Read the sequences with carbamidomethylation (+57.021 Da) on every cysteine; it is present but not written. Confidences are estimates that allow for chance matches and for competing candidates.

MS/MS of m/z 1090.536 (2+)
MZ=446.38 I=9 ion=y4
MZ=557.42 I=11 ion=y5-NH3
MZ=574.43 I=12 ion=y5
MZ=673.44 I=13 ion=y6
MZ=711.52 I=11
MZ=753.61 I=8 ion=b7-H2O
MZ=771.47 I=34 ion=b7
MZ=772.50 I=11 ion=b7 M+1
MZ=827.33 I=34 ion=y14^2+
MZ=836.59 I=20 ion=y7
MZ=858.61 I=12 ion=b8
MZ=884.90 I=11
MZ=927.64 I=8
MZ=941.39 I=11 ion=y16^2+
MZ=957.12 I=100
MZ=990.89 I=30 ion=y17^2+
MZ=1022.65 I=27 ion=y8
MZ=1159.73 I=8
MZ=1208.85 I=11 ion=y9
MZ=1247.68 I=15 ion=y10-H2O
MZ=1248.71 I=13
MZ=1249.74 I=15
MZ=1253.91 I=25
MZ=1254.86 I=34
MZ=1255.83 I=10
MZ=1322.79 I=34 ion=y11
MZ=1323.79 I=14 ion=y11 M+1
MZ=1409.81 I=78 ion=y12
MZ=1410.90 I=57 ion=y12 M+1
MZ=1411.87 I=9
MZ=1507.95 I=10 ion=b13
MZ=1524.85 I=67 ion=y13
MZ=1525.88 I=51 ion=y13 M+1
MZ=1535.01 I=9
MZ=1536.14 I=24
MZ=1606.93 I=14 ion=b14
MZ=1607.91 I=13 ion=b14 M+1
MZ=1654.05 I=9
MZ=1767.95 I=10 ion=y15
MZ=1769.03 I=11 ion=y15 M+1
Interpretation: AEVIDKN[Deamidated]SGGWWYVQIGEK
Certainty: secure, 99%
Alternative assignments: none close
Molecular formula: C100H146N24O31
Monoisotopic mass: 2179.0586 Da
Cleavages seen: 13 of 18
Protein: SH3 and PX domain-containing protein 2A (SH3PXD2A, Q5TCZ1)
Position in protein: 475-493
Organism: Homo sapiens

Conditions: Sample origin: Homo sapiens. Conditions of this sample: strain: MDA-MB-231; material: cells; extract: avidin pulldown of biotinylated proteins. Cleaved with trypsin. Instrument used: LTQ Orbitrap Velos. MS2 resolution: low (0.5 m/z tolerance).